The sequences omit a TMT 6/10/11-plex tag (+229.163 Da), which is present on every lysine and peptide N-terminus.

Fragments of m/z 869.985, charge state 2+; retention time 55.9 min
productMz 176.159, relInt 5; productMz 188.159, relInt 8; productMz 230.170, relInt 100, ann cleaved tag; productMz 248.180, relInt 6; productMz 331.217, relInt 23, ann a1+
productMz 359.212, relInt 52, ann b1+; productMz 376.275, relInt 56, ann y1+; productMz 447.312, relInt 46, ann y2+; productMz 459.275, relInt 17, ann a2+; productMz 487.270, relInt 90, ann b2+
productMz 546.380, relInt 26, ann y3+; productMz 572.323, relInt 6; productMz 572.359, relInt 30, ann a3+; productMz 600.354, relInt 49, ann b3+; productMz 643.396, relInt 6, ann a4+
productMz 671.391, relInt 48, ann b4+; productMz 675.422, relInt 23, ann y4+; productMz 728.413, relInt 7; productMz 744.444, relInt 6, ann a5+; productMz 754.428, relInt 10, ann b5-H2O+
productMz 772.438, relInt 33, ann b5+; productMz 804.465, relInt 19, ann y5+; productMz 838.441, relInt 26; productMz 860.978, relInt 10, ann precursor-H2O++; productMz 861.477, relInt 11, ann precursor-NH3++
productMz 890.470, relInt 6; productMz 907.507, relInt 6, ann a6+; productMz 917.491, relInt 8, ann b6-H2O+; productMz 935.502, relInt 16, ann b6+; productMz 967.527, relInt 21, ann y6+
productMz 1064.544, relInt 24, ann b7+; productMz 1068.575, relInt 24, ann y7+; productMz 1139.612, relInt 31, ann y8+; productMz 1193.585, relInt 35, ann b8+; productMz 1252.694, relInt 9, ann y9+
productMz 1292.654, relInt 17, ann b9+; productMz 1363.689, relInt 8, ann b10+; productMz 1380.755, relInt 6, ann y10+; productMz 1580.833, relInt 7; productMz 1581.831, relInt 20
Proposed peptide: EQIATYEEVAK
ID confidence: near certain, 99%
Modifications: only the fixed ones | Calculated monoisotopic mass: 1737.9555 Da | Matched intensity: 90% | Backbone bonds with an ion: 10 of 10 | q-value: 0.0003 | Protein's organism: Drosophila melanogaster | Neutral mass: 1737.955 Da | Residues the ladder does not order: none

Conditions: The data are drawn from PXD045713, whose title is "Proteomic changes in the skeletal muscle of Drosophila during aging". Organism(s): Drosophila melanogaster. Proteolytic enzyme: trypsin. Acquisition details: instrument Orbitrap Fusion, fragmentation HCD.